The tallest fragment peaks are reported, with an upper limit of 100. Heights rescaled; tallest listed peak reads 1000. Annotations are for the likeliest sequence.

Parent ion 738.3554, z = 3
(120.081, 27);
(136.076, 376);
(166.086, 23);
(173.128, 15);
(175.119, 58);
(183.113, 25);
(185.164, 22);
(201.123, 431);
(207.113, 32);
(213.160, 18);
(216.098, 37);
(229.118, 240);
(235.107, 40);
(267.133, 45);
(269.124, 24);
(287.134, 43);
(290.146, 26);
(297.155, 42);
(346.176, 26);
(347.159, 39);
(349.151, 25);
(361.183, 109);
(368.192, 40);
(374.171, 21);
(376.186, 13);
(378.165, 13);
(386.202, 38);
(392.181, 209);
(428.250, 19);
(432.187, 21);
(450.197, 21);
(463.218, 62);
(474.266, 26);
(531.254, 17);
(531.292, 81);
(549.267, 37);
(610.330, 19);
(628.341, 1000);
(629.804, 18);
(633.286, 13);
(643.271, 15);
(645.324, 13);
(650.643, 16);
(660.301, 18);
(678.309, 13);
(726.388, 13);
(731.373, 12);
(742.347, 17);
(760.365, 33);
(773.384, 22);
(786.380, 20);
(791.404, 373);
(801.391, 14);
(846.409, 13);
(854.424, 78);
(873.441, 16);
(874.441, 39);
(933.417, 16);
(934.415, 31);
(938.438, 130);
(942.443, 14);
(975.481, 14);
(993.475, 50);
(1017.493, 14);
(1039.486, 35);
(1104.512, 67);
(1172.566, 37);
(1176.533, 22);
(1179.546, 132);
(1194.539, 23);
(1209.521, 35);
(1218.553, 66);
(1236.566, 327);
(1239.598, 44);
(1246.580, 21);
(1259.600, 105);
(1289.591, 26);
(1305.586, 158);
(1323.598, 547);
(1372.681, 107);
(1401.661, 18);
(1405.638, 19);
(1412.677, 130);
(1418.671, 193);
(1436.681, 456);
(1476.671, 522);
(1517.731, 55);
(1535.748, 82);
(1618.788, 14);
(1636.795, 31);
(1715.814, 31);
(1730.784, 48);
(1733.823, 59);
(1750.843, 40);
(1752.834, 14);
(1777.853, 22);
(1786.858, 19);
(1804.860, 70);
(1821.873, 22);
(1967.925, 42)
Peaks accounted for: 175.119 [y1]; 290.146 [y2]; 361.183 [y3]; 474.266 [y4]; 531.292 [y5]; 628.341 [y6]; 791.404 [y7]; 938.438 [y8]; 1039.486 [y9]; 1179.546 [y11]; 1236.566 [y12]; 1323.598 [y13]; 1436.681 [y14]; 1535.748 [y15]; 1636.795 [y16]; 1750.843 [y17]; 1821.873 [y18]; 229.118 [b2]; 392.181 [b3]; 463.218 [b4]; 678.309 [b6]; 610.330 [y6-H2O]; 874.441 [y8-CH4SO]; 1104.512 [y10-H2O]; 1172.566 [y12-CH4SO]; 1218.553 [y12-H2O]; 1259.600 [y13-CH4SO]; 1305.586 [y13-H2O]; 1372.681 [y14-CH4SO]; 1418.671 [y14-H2O]; 1517.731 [y15-H2O]; 1618.788 [y16-H2O]; 1733.823 [y17-NH3]; 1804.860 [y18-NH3]; 1967.925 [y19-NH3]; 374.171 [b3-H2O]; 660.301 [b6-H2O]; 873.441 [b8-NH3]; 1017.493 [b10-NH3]; 1405.638 [b14-NH3]; 201.123 [a2]; 185.164 [int(VL-CO)]; 207.113 [int(YA-CO)]; 213.160 [int(VL)]; 216.098 [int(NT)]; 235.107 [int(YA)]; 269.124 [int(ANT-H2O)]; 287.134 [int(ANT)]; 349.151 [int(YAN)]; 386.202 [int(ANTV)]; 428.250 [int(NTVL)]; 450.197 [int(YANT)]; 136.076 [immonium Y]
Best match: DLYANTVLSGGT[-18.0106]TM[+15.9949]YPGIADR [45%]; or DLYANTVLSGGT[-18.0106]TM[+15.9949]YPGLADR [45%]
Observed mass: 2212.044 Da

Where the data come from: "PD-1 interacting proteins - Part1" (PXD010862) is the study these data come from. Organism(s): Mus musculus. Short-term expanded CD4+ T cells were lysed in n-dodecyl-β-maltoside buffer. Affinity purification was on Strep-Tactin beads with D-biotin elution, then tryptic digestion. Analysis was on an Orbitrap Fusion Lumos using DDA HCD for the spectral library and SWATH-MS for quantification. Sample conditions: material: CD4+ effector T cells; extract: Strep-Tactin affinity purification of PD-1 complexes. Proteins were digested with trypsin. Data were collected on Orbitrap Fusion Lumos. Where isotope peaks gave a fragment's charge, it was converted to its singly charged m/z.